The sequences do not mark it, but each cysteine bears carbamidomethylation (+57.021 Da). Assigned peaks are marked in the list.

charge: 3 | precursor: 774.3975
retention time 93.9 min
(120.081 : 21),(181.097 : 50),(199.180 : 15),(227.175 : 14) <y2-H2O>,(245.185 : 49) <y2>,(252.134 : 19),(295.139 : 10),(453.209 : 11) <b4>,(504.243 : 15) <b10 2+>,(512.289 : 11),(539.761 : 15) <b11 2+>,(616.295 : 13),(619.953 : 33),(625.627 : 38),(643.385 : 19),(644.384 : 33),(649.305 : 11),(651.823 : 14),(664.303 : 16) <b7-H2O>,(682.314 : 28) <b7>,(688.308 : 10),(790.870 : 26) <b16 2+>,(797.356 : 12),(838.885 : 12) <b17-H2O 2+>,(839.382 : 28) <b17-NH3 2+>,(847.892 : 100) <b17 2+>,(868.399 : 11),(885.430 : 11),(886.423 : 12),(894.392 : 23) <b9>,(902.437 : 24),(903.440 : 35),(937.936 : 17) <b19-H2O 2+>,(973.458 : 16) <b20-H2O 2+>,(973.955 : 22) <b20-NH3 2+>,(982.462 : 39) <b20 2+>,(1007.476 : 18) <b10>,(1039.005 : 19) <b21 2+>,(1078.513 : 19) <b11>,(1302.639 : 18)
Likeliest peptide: ESVHGTAPDIAGKDMANPTALLL
Confidence in the match: 0.90
Theoretical neutral mass: 2320.1733 Da; Backbone bonds with an ion: 9 of 22; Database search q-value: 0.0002; Source protein: Isocitrate dehydrogenase [NAD] subunit alpha, mitochondrial (IDH3A, P50213); Location: 287-309; Species: Homo sapiens; Measured neutral mass: 2320.171 Da; Stretches of unproven order: E1-H4, G5-A7, P8-D9, G12-A16, P18-A20

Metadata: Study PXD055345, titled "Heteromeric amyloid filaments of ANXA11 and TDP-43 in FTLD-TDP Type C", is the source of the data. Material from Homo sapiens was analysed. Sarkosyl-insoluble filaments were extracted from cortex of individuals with FTLD-TDP Type C and analysed by chymotryptic peptide mass spectrometry. The aim was to identify the proteins that make up the filaments, including ANXA11 together with TDP-43. Runs are STAGE-tip peptide fractions from two individuals. Conditions of this sample: material: prefrontal cortex, sarkosyl-insoluble filament extract; clinical group: FTLD-TDP type C; extract: sarkosyl-insoluble, chymotrypsin digest; fraction: 4. The protease used was chymotrypsin. Measured on Q Exactive Plus (HCD).